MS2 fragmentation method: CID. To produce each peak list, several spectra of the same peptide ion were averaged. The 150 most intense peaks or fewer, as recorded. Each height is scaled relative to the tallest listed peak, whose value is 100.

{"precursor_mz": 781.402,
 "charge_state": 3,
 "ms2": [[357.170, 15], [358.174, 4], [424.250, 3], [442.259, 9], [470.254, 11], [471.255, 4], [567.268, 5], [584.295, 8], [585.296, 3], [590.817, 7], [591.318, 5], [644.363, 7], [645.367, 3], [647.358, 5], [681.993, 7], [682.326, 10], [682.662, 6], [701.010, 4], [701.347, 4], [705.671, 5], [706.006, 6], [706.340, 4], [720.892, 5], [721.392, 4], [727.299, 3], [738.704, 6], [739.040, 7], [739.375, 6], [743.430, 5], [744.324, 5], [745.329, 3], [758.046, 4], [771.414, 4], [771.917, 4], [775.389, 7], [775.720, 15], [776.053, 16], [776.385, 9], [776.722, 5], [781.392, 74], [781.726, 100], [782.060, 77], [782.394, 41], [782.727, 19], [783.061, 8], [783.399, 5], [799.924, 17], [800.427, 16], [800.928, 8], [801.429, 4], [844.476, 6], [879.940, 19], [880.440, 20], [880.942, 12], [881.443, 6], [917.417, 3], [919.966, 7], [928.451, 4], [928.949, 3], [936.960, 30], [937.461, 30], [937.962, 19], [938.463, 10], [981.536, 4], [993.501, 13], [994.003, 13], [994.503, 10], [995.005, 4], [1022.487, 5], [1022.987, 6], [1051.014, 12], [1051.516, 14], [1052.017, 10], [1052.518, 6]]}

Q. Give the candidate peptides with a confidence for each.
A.
* AGLDLNC[Carbamidomethyl]GTFLAQHTVAAVQAGK 99%

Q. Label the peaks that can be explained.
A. 644.36 y7 | 743.43 y8 | 844.48 y9 | 981.54 y10 | 590.82 y12 2+ | 647.36 y13 2+ | 720.89 y14 2+ | 771.41 y15 2+ | 799.92 y16 2+ | 879.94 y17 2+ | 936.96 y18 2+ | 993.50 y19 2+ | 1051.01 y20 2+ | 701.01 y20 3+ | 738.70 y21 3+ | 357.17 b4 | 470.25 b5 | 584.30 b6 | 744.32 b7 | 928.45 y18-NH3 2+ | 567.27 b6-NH3 | 727.30 b7-NH3 | 442.26 a5 | 775.39 parent-H2O 3+ | 775.72 parent-NH3 3+ | 781.39 parent 3+ | 358.17 b4 isotope | 471.26 b5 isotope | 585.30 b6 isotope | 591.32 y12 2+ isotope | 645.37 y7 isotope | 701.35 y20 3+ isotope | 721.39 y14 2+ isotope | 739.04 y21 3+ isotope | 739.38 y21 3+ 2nd isotope | 745.33 b7 isotope | 771.92 y15 2+ isotope | 776.05 parent-NH3 3+ isotope | 776.39 parent-NH3 3+ 2nd isotope | 776.72 parent-NH3 3+ 3rd isotope | 781.73 parent 3+ isotope | 782.06 parent 3+ 2nd isotope | 782.39 parent 3+ 3rd isotope | 800.43 y16 2+ isotope | 800.93 y16 2+ 2nd isotope | 801.43 y16 2+ 3rd isotope | 880.44 y17 2+ isotope | 880.94 y17 2+ 2nd isotope | 881.44 y17 2+ 3rd isotope | 928.95 y18-NH3 2+ isotope | 937.46 y18 2+ isotope | 937.96 y18 2+ 2nd isotope | 938.46 y18 2+ 3rd isotope | 994.00 y19 2+ isotope | 994.50 y19 2+ 2nd isotope | 995.01 y19 2+ 3rd isotope | 1051.52 y20 2+ isotope | 1052.02 y20 2+ 2nd isotope | 1052.52 y20 2+ 3rd isotope